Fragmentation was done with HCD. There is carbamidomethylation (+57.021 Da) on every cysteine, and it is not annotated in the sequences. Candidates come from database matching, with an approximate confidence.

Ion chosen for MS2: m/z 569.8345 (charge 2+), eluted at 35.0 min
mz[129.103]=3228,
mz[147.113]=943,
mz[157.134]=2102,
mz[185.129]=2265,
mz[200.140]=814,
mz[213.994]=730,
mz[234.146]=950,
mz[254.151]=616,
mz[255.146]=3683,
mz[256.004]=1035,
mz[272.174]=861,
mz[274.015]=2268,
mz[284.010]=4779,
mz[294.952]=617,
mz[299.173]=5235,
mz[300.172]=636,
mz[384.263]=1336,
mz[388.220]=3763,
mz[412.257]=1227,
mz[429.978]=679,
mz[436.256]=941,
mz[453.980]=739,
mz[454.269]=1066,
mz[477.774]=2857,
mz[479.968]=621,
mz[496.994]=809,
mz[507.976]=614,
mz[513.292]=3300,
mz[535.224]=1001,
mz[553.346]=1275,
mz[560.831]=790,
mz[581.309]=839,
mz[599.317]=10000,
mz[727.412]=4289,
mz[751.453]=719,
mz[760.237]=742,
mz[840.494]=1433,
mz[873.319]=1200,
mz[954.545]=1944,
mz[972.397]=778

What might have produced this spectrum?
LANLKPNPGSK
Match confidence: 99%

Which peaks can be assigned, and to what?
y(1)-H2O = 129.103; y(1) = 147.113; a(2) = 157.134; b(2) = 185.129; y(2) = 234.146; b(3) = 299.173; a(4) = 384.263; y(4) = 388.220; b(4) = 412.257; y(9)++ = 477.774; y(10)++ = 513.292; parent-H2O++ = 560.831; y(6)-H2O = 581.309; y(6) = 599.317; y(7) = 727.412; b(7) = 751.453; y(8) = 840.494; y(9) = 954.545